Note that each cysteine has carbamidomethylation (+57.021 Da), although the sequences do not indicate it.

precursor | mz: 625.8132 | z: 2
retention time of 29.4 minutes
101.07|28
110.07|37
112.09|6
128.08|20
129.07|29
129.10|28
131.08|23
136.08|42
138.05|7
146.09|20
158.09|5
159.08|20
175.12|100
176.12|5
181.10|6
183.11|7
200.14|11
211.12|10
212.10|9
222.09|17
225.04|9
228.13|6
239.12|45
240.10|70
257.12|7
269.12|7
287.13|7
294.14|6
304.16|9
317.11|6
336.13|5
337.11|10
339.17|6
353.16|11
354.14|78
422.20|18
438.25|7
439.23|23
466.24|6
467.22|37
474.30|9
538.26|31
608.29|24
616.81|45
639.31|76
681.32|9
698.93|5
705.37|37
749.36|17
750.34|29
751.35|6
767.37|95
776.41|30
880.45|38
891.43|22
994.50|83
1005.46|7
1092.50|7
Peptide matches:
* QQNIQTAYER 99%
Monoisotopic mass: 1249.6051 Da
Precursor error: +5.4 ppm
Matched intensity: 64%
Backbone bonds with an ion: 8 of 9
Observed mass: 1249.612 Da
Residues the ladder does not order: none
Explained peaks: 175.12 is y1; 767.37 is y6; 994.50 is y8; 354.14 is b3-NH3; 639.31 is y5; 240.10 is b2-NH3; 239.12 is b2-H2O; 616.81 is p-H2O 2+; 136.08 is immonium Y; 880.45 is y7; 467.22 is y3; 538.26 is y4; 750.34 is y6-NH3; 101.07 is a1; 749.36 is y6-H2O; 353.16 is b3-H2O; 200.14 is int NI-CO; 304.16 is y2; 257.12 is b2; 287.13 is y2-NH3; 228.13 is int NI; 112.09 is immonium R-NH3; 466.24 is b4-H2O; 158.09 is y1-NH3

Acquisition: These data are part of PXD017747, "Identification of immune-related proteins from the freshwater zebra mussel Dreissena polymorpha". The material is from Dreissena polymorpha. Proteins were proteolysed with trypsin. Source instrument: Q Exactive HF.